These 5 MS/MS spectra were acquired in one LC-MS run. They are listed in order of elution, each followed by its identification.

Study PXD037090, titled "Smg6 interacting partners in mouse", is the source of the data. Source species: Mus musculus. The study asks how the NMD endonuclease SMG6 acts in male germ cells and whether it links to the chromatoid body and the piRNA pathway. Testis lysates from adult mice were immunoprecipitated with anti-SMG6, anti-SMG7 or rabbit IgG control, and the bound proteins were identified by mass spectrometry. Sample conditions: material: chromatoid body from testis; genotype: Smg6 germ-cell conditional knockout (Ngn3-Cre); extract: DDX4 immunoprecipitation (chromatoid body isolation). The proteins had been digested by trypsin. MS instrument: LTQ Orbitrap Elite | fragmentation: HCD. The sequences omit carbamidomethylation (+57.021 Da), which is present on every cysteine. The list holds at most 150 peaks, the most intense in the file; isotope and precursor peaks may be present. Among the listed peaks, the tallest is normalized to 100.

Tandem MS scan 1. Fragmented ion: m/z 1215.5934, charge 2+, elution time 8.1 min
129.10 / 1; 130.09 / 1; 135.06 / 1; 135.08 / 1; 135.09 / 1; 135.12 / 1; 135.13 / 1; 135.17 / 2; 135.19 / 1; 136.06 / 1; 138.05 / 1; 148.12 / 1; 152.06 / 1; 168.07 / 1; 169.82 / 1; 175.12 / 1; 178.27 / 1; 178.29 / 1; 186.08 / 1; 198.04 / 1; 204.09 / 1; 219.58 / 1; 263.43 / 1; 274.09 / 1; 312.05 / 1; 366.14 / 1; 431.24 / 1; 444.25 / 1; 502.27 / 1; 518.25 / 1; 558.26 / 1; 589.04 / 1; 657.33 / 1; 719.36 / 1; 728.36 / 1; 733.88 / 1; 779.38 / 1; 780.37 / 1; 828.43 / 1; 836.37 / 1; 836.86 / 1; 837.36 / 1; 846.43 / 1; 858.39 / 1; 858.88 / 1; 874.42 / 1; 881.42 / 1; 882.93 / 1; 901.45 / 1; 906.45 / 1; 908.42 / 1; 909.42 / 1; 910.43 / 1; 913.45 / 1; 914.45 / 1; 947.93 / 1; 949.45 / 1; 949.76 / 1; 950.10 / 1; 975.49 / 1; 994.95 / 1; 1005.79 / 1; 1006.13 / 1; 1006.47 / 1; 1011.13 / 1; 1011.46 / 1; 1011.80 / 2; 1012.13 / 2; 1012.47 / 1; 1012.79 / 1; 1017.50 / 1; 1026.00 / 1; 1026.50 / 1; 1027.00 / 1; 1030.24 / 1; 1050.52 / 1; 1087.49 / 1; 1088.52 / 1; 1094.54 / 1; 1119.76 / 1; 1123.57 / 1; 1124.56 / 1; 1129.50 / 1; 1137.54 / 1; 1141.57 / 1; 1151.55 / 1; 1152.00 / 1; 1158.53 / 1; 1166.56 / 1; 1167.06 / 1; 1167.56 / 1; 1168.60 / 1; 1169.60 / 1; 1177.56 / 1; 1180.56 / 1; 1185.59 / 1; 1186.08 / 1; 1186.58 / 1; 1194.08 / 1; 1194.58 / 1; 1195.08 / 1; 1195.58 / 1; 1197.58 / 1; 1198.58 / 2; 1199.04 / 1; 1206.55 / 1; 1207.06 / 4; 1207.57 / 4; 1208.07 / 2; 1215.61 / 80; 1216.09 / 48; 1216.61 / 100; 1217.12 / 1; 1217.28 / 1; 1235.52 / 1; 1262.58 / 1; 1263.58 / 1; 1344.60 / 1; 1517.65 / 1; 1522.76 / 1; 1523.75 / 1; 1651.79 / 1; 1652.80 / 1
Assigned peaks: 1207.57: precursor-NH3++ isotope, 1207.06: precursor-NH3++, 1208.07: precursor-NH3++ 2nd isotope, 779.38: b6, 1026.50: y17++ isotope, 1168.60: y10, 908.42: b7, 1522.76: y13, 1262.58: b10, 1026.00: y17++, 175.12: y1, 1651.79: y14, 431.24: y3, 1263.58: b10 isotope, 1652.80: y14 isotope, 1169.60: y10 isotope, 909.42: b7 isotope, 1027.00: y17++ 2nd isotope, 657.33: y5, 1017.50: y17-NH3++, 728.36: y6, 910.43: b7 2nd isotope
Suggested sequence: HLEQRDEPQEPTNKAPEQQR
Reliability: probable, 90%
PTMs: none | Calculated monoisotopic mass: 2429.1684 Da | Observed mass: 2429.172 Da

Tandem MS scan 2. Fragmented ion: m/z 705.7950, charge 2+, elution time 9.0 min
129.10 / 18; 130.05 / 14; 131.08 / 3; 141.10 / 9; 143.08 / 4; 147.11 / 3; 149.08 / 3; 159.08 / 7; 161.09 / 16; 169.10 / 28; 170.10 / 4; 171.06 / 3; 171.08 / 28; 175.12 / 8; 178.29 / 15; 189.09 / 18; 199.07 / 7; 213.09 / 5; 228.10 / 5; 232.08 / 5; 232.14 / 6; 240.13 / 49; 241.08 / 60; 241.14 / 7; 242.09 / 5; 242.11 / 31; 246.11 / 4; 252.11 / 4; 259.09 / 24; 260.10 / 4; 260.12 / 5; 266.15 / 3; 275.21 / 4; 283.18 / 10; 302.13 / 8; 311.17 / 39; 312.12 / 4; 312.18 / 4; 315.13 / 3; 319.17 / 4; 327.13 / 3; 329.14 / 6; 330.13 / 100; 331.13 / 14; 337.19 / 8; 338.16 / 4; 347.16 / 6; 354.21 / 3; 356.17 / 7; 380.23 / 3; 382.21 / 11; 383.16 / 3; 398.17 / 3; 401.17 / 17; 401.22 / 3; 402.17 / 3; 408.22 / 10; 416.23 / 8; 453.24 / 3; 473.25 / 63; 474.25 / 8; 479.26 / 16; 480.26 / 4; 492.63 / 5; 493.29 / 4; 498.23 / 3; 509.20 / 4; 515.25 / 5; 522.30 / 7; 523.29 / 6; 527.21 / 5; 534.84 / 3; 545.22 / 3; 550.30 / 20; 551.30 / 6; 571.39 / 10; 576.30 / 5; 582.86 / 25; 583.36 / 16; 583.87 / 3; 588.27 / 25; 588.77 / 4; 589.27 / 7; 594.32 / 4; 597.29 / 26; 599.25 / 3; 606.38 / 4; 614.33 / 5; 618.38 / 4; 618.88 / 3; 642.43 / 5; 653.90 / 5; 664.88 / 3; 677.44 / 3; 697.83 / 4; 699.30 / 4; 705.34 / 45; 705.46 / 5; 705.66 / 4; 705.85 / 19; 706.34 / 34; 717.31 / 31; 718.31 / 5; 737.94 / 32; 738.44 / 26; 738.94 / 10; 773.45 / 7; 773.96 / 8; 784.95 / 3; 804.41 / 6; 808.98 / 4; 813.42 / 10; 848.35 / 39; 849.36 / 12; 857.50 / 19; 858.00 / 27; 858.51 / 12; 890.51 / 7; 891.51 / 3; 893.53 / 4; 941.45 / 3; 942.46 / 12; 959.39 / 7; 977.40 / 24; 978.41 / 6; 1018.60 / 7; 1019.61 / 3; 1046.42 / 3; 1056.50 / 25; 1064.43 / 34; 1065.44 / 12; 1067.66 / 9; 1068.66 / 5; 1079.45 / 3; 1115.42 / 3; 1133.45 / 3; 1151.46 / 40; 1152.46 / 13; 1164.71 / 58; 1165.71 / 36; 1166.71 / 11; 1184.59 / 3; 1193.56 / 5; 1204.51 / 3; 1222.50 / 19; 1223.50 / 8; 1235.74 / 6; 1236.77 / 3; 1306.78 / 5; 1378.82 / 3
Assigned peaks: 473.25: y5, 1151.46: y11, 848.35: y8, 1064.43: y10, 717.31: y7, 242.11: b3-H2O, 171.08: b2-H2O, 588.27: y6, 977.40: y9, 1222.50: y12, 189.09: b2, 161.09: a2, 1152.46: y11 isotope, 1065.44: y10 isotope, 849.36: y8 isotope, 175.12: y1, 1223.50: y12 isotope, 416.23: y4, 474.25: y5 isotope, 959.39: y9-H2O, 232.14: y2, 347.16: b4, 329.14: b4-H2O, 260.12: b3, 718.31: y7 isotope, 228.10: int(SAS-H2O), 699.30: y7-H2O, 246.11: int(SAS), 319.17: y3, 1133.45: y11-H2O, 1046.42: y10-H2O, 545.22: b6-H2O
Suggested sequence: TSASSEMEDGPSGR
Reliability: confident, 99%
PTMs: none | Calculated monoisotopic mass: 1409.5729 Da | Observed mass: 1409.575 Da

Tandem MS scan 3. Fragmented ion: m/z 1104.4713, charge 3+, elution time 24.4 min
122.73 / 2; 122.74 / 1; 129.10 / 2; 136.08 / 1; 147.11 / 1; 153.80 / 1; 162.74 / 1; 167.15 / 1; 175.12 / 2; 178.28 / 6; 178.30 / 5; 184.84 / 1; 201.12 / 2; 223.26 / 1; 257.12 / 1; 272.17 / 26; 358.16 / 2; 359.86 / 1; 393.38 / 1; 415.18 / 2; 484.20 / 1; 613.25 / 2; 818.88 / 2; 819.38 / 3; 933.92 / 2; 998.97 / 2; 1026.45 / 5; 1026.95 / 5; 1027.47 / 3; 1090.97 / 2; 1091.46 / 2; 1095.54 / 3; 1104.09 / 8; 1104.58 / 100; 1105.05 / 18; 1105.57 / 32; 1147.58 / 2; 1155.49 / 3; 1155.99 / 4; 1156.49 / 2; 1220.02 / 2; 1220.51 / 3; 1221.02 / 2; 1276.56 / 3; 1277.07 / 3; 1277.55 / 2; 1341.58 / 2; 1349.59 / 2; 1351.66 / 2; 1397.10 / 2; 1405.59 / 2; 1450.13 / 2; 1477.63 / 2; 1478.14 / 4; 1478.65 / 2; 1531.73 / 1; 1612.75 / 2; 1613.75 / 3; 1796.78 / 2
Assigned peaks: 1026.45: y18++, 1026.95: y18++ isotope, 1155.99: y20++ isotope, 1478.14: y26++ isotope, 819.38: y14++ isotope, 1276.56: y22++, 1220.51: y21++ isotope, 1277.07: y22++ isotope, 1155.49: y20++, 1090.97: y19++, 415.18: b4, 1156.49: y20++ 2nd isotope, 1478.65: y26++ 2nd isotope, 358.16: b3, 175.12: y1, 1221.02: y21++ 2nd isotope, 1220.02: y21++, 818.88: y14++, 1477.63: y26++, 613.25: b6-H2O, 1405.59: y24++, 484.20: b5-H2O, 136.08: Imm-Y
Suggested sequence: (+42.01)-SDLGSEELEEEGENDLGEYEGERNEVGER
Reliability: probable, 90%
PTMs: acetylation on the N-terminus | Calculated monoisotopic mass: 3310.3869 Da | Observed mass: 3310.392 Da

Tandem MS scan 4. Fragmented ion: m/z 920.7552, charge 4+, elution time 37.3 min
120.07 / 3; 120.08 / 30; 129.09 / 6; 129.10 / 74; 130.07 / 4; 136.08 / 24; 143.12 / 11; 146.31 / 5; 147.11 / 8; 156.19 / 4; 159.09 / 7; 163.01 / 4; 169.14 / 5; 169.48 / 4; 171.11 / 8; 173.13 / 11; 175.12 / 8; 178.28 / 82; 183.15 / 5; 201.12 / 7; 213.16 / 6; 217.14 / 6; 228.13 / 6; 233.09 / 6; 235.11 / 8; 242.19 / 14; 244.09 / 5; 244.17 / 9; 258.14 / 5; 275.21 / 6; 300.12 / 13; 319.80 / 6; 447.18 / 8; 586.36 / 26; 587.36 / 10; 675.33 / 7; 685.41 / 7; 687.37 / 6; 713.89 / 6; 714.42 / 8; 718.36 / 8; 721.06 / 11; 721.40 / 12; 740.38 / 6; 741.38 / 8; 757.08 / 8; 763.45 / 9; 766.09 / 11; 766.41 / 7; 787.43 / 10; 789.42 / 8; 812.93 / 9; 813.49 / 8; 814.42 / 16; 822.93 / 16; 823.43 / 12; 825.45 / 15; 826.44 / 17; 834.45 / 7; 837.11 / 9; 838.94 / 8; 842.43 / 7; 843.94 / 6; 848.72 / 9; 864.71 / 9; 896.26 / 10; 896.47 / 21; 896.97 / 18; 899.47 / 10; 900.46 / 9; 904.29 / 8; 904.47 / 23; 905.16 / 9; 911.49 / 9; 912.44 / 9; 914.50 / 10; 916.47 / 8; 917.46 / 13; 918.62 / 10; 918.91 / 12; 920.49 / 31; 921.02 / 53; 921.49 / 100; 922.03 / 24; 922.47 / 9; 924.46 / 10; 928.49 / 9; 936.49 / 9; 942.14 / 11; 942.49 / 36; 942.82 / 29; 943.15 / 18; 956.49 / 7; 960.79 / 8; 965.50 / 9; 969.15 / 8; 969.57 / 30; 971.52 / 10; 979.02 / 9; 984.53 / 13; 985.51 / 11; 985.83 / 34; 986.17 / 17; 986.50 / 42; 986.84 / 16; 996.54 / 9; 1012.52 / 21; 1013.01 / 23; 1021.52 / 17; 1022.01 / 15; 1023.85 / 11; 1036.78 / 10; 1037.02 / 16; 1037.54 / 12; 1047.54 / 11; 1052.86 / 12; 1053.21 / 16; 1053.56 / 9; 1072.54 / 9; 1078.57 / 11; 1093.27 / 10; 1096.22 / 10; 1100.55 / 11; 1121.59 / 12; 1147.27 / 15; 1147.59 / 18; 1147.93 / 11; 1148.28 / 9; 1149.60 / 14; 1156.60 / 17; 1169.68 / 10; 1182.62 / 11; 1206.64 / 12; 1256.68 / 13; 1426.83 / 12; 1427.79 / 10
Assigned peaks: 129.10: y1-H2O, 120.08: Imm-F, 969.57: y9, 586.36: y5, 136.08: Imm-Y, 1013.01: b18-H2O++ isotope, 904.47: b25+++, 1012.52: b18-H2O++, 896.47: b16++, 896.97: b16++ isotope, 1021.52: b18++, 814.42: b15-NH3++, 822.93: b15++, 242.19: b2, 1426.83: y14, 823.43: b15++ isotope, 1169.68: y11, 587.36: y5 isotope, 763.45: y15++, 147.11: y1, 813.49: y7, 685.41: y13++, 275.21: y2, 258.14: int(GLS)
Suggested sequence: LKASLDRPFTDLESAFYSIVGLSSLGVQVPDVKK
Reliability: probable, 90%
PTMs: none | Calculated monoisotopic mass: 3678.9873 Da | Observed mass: 3678.992 Da

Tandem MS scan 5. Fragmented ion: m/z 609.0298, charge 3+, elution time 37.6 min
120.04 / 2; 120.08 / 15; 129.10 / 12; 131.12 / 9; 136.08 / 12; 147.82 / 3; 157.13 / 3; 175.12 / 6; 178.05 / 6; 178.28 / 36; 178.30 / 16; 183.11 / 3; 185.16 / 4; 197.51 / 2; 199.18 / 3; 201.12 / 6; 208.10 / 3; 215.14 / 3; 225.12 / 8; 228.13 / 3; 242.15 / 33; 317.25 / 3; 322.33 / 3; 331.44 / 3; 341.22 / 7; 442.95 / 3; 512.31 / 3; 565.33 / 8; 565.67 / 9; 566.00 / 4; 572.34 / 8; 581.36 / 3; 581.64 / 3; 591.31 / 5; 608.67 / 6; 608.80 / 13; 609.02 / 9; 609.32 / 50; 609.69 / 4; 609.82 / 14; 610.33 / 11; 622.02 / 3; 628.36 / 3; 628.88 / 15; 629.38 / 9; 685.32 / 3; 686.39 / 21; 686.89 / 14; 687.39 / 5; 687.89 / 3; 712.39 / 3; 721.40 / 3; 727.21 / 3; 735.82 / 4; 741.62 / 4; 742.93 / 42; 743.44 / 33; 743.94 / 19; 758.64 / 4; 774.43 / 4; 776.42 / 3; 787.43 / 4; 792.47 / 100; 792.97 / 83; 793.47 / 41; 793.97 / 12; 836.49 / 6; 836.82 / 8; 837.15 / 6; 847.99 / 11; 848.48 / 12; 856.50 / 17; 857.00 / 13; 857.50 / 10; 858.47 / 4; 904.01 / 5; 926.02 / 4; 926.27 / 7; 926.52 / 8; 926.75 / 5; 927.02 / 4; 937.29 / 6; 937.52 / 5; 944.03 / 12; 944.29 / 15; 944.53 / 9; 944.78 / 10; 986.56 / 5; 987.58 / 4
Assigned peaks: 792.47: y14++, 792.97: y14++ isotope, 742.93: y13++, 793.47: y14++ 2nd isotope, 743.44: y13++ isotope, 242.15: b2, 686.39: y12++, 743.94: y13++ 2nd isotope, 856.50: y15++, 628.88: y11++, 686.89: y12++ isotope, 857.00: y15++ isotope, 793.97: y14++ 3rd isotope, 847.99: y15-NH3++, 629.38: y11++ isotope, 572.34: y10++, 225.12: b2-NH3, 341.22: b3, 175.12: y1, 228.13: int(QV)
Suggested sequence: IQVIDIAMILAEAIRR
Reliability: probable, 90%
PTMs: none | Calculated monoisotopic mass: 1824.0655 Da | Observed mass: 1824.068 Da